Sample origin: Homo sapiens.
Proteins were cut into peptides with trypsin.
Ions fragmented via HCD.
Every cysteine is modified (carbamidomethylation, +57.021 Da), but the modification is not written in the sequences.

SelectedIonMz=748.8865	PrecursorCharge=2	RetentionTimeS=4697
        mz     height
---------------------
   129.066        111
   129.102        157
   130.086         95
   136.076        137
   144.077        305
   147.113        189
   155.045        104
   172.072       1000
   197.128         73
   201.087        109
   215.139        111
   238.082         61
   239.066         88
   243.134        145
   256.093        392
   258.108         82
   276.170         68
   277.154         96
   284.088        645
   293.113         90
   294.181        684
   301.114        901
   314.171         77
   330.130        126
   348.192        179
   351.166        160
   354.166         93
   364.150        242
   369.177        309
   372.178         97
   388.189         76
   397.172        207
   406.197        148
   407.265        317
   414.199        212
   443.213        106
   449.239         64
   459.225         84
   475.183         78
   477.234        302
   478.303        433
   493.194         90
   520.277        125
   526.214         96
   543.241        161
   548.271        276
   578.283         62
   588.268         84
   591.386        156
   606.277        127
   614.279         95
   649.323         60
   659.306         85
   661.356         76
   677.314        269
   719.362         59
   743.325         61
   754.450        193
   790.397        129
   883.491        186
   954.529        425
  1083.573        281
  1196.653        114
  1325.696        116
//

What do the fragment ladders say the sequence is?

A neutral mass of 1495.758 Da follows from the precursor at m/z 748.8865 with charge 2+.

y ions in order from the C-terminus, measured from water plus a proton (19.018):
y1 147.113: +128.095 = K
y2 294.181: +147.068 = F
y3 407.265: +113.084 = L/I
y4 478.303: +71.038 = A
y5 591.386: +113.083 = L/I
y6 754.450: +163.064 = Y
y7 883.491: +129.041 = E
y8 954.529: +71.038 = A
y9 1083.573: +129.044 = E
y10 1196.653: +113.080 = L/I
y11 1325.696: +129.043 = E
Delta (MH+ - last y): 171.07 = a gap consistent with G + N

b ladder (N-terminus first), start = proton (1.007):
b 172.072: +171.065 = a gap consistent with G + N
b 301.114: +129.042 = E
b 414.199: +113.085 = L/I
b 543.241: +129.042 = E
b 614.279: +71.038 = A
b 743.325: +129.046 = E

Combined: [171.065]ELEAEYLALFK. These steps give only the mass of each gap. L = Leu or Ile.

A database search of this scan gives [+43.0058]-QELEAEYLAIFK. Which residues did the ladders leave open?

The gap of 171.065 is [+43.0058]-Q, calculated 171.064.
The whole peptide comes to 1495.756 Da, against 1495.758 measured.

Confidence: 99%
Fragment annotation:
* 147.11 = y1 +K
* 294.18 = y2 +F
* 407.27 = y3 +I
* 478.30 = y4 +A
* 591.39 = y5 +L
* 754.45 = y6 +Y
* 883.49 = y7 +E
* 954.53 = y8 +A
* 1083.57 = y9 +E
* 1196.65 = y10 +L
* 1325.70 = y11 +E
* 172.07 = b1 +[+43.0058]-Q
* 301.11 = b2 +E
* 414.20 = b3 +L
* 543.24 = b4 +E
* 614.28 = b5 +A
* 743.33 = b6 +E
* 129.10 = y1-H2O
* 130.09 = y1-NH3
* 276.17 = y2-H2O
* 277.15 = y2-NH3
* 284.09 = b2-NH3
* 397.17 = b3-NH3
* 526.21 = b4-NH3
* 144.08 = a1
* 201.09 = internal EA
* 215.14 = internal EL-CO
* 243.13 = internal EL
* 293.11 = internal EY
* 314.17 = internal LEA
* 330.13 = internal EAE
* 348.19 = internal YLA
* 354.17 = internal ELE-H2O
* 364.15 = internal AEY
* 372.18 = internal ELE
* 388.19 = internal EYL-H2O
* 406.20 = internal EYL
* 443.21 = internal ELEA
* 477.23 = internal AEYL
* 493.19 = internal EAEY
* 136.08 = Imm-Y